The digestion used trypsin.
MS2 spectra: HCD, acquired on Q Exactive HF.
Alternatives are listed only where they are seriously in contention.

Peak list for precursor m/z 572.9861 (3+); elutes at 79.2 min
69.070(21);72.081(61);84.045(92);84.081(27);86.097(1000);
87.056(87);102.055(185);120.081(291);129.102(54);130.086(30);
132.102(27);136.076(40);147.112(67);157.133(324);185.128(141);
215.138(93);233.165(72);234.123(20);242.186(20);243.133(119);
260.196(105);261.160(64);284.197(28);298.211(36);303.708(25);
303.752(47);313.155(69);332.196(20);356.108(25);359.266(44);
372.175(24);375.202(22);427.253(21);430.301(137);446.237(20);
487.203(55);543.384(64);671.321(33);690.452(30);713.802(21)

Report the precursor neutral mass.
1715.936 Da; that is (m/z − 1.00728) times 3.

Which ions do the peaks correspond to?
  147.112 y1 +K
  260.196 y2 +L
  359.266 y3 +V
  430.301 y4 +A
  543.384 y5 +I
  690.452 y6 +F
  185.128 b2 +AI
  298.211 b3 +L
  427.253 b4 +E
  671.321 b6 +ED
  129.102 y1-H2O
  130.086 y1-NH3
  242.186 y2-H2O
  157.133 a2
  215.138 internal LE-CO
  233.165 internal FI-CO
  243.133 internal LE
  261.160 internal FI
  284.197 internal IAV
  332.196 internal FIA
  372.175 internal LEE
  375.202 internal NFI
  446.237 internal NFIA
  487.203 internal LEED
  72.081 Imm-V
  84.045 Imm-E-H2O
  84.081 Imm-K-NH3
  86.097 Imm-L/I
  87.056 Imm-N
  102.055 Imm-E
  120.081 Imm-F

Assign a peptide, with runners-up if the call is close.
AILEEDLENFIAVLK (0.99)